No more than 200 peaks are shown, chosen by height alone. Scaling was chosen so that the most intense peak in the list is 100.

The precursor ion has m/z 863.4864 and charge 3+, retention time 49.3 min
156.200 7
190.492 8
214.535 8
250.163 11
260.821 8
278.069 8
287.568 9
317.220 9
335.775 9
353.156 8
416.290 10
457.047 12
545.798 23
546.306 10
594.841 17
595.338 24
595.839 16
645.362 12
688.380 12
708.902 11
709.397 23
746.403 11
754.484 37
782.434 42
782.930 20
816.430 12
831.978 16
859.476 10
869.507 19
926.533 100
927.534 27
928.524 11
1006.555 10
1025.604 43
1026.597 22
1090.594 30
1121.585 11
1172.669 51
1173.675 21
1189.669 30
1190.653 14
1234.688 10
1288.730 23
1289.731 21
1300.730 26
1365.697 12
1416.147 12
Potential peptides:
* EVPRPPLATEVVQFVGDPVAAVVAK	90%
Mods: none | Molecular formula: C119H194N30O34 | Error: -0.0 ppm | Backbone bonds with an ion: 10 of 24 | Taxon: Ferrimicrobium acidiphilum | Residues the ladder does not order: E1-E10, P18-A21, V23-K25
Fragment ions:
mz,ion
317.220,y3
416.290,y4
545.798,b10++
595.338,b11++
595.839,b11++ M+1
708.902,b13++
754.484,y8
782.434,b14++
782.930,b14++ M+1
831.978,b15++
869.507,y9
926.533,y10
927.534,y10 M+1
1025.604,y11
1090.594,b10
1172.669,y12
1173.675,y12 M+1
1189.669,b11
1288.730,b12
1289.731,b12 M+1
1300.730,y13

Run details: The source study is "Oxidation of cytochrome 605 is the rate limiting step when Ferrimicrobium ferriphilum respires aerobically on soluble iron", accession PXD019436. The sample analysed here came from Ferrimicrobium acidiphilum DSM 19497. Recorded for this sample: strain: DSM 19497; material: cells. The digest was prepared with trypsin. The measurements used Orbitrap Fusion as the mass spectrometer and HCD for fragmentation.